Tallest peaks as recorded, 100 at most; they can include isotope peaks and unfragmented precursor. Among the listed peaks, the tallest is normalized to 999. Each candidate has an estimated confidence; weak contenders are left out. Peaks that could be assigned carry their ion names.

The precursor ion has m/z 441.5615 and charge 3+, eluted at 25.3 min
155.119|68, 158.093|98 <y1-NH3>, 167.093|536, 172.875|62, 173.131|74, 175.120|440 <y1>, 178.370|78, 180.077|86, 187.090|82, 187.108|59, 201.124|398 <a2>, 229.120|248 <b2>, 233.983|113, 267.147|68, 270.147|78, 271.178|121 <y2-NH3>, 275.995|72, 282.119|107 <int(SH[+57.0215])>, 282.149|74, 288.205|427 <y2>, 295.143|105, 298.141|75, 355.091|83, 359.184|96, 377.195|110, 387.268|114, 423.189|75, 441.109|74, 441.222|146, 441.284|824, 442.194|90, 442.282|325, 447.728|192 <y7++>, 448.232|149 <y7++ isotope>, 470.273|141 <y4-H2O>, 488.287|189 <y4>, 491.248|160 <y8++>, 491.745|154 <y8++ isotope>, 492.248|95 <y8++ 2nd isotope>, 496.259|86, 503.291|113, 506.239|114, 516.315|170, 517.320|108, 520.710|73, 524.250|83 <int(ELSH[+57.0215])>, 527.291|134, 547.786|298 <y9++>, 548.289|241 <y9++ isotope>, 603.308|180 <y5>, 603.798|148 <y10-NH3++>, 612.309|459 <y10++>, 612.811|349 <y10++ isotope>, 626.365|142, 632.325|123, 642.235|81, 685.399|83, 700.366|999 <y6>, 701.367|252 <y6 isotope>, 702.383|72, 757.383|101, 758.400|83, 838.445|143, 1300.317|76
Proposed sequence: VELSH[+57.0215]PDAELR
Match confidence: likely, 75%
Lower-ranked matches: none

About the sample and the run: The sample analysed here came from Arabidopsis thaliana. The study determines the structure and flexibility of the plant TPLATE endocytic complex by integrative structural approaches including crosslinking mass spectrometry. For digestion, trypsin was used.